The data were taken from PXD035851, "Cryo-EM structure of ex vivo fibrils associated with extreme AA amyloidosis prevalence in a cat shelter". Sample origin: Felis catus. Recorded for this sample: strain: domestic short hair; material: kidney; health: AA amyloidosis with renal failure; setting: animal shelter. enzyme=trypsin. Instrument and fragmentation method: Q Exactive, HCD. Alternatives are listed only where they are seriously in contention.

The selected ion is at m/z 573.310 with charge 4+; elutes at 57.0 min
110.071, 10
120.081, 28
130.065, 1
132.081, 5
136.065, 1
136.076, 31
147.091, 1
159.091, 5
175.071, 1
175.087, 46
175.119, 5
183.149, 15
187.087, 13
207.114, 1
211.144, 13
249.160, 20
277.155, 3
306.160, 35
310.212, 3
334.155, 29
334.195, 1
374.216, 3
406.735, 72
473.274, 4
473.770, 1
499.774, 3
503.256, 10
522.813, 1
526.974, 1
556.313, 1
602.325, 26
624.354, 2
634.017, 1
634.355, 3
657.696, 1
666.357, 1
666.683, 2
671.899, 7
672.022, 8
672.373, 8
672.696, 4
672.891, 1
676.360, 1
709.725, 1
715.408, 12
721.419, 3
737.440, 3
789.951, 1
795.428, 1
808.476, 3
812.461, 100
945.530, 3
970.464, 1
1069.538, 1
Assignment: YLNSFSHVGAGIVHAINHVVR
Confidence in the match: 99%
Mods: none; Chemical formula: C104H160N32O27; Explained intensity: 25%; Bonds covered: 12 of 20; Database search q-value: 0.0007; Protein match: VWFA domain-containing protein (COL6A2, A0ABI8AFK9); Protein positions: 901-921; Taxon: Felis catus; Residues whose order the peaks leave open: S4-S6, G9-I12, N17-V20
Fragment matches: 110.071 [imm. H]; 120.081 [imm. F]; 136.076 [imm. Y]; 175.119 [y1]; 249.160 [a2]; 277.155 [b2]; 473.274 [y8^2+]; 522.813 [y9^2+]; 526.974 [y15^3+]; 624.354 [y5]; 634.017 [y18^3+]; 671.899 [y13^2+]; 672.022 [y19^3+]; 709.725 [y20^3+]; 721.419 [y14^2+]; 737.440 [y6]; 789.951 [y15^2+]; 808.476 [y7]; 945.530 [y8]